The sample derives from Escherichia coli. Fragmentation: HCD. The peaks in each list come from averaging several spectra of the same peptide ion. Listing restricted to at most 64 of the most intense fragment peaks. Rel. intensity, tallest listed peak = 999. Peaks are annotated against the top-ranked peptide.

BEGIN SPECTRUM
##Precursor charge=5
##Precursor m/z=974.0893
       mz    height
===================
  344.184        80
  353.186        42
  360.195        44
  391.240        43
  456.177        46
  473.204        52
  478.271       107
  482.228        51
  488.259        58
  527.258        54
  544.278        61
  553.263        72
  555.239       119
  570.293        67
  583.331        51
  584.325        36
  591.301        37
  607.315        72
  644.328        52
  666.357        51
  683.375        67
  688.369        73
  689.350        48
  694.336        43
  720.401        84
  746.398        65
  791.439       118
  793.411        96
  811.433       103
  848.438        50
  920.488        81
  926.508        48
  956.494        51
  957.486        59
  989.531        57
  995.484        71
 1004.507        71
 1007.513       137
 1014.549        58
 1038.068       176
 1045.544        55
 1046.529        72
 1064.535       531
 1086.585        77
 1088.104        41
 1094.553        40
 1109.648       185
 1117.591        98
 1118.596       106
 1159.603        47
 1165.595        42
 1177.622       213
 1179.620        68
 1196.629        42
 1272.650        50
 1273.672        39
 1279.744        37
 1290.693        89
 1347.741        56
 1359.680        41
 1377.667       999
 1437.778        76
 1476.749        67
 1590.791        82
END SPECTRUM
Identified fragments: 353.186 = b3-NH3, 391.240 = y3, 473.204 = QTQD internal, 478.271 = y4, 482.228 = b4-NH3, 553.263 = b5-NH3, 570.293 = b5, 607.315 = y5, 666.357 = b6-NH3, 683.375 = b6, 720.401 = y6, 791.439 = y7, 811.433 = b7, 920.488 = y8, 956.494 = b8-H2O, 957.486 = b8-H2O 13C, 1007.513 = y9, 1045.544 = b9, 1046.529 = y10-H2O, 1064.535 = y10, 1159.603 = y11-H2O, 1177.622 = y11, 1196.629 = b21-H2O(2+), 1273.672 = y12-NH3, 1290.693 = y12, 1437.778 = y13, 1590.791 = b28-NH3(2+)
Top hit: QIQEALQYAN[Deamidated]QAQVTKPQIQQTQDVTQDTMFLLGSEALESMIK (confidence 0.90)
Modified residues: deamidation on N10; Chemical formula: C210H341N55O73S2